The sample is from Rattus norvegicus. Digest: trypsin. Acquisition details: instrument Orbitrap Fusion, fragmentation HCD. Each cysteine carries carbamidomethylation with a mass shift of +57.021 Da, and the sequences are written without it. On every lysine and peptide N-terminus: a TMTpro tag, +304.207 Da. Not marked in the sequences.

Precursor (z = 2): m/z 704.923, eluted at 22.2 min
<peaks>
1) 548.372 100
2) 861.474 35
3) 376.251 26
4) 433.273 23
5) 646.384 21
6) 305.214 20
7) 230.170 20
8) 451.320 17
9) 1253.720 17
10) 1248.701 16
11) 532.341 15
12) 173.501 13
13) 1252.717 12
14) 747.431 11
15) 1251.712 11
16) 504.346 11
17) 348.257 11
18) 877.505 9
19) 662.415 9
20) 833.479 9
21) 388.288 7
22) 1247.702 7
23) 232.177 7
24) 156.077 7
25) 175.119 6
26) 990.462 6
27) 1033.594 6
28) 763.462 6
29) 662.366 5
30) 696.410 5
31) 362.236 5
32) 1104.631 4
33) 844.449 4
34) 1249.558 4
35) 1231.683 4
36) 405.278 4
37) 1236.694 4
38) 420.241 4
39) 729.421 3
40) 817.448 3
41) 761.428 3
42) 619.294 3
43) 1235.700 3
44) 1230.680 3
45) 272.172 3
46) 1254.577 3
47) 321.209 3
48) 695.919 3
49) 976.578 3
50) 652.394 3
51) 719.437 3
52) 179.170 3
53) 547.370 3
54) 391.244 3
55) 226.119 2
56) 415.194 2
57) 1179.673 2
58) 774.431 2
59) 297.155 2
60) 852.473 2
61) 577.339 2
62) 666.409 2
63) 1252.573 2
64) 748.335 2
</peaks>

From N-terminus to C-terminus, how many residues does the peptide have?
Its length is 8 residues.

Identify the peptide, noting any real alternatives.
AGVNTNPK
Match confidence: firm
Next best: none

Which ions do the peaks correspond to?
305.214 is whole tag; 348.257 is a(1); 376.251 is b(1); 405.278 is a(2); 433.273 is b(2); 451.320 is y(1); 504.346 is a(3); 532.341 is b(3); 548.372 is y(2); 646.384 is b(4); 662.415 is y(3); 695.919 is precursor-H2O²⁺; 696.410 is precursor-NH3²⁺; 719.437 is a(5); 729.421 is b(5)-H2O; 747.431 is b(5); 763.462 is y(4); 833.479 is a(6); 844.449 is b(6)-NH3; 861.474 is b(6); 877.505 is y(5); 976.578 is y(6); 1033.594 is y(7)

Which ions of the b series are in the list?
b1, b2, b3, b4, b5 and b6.

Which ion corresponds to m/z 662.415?
m/z 662.415 is assigned as y(3), that is, the last 3 residues (NPK), charge 1+.

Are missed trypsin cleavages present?
No.

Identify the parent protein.
Thioredoxin reductase 2, mitochondrial (Txnrd2, Q9Z0J5), residues 332 to 339.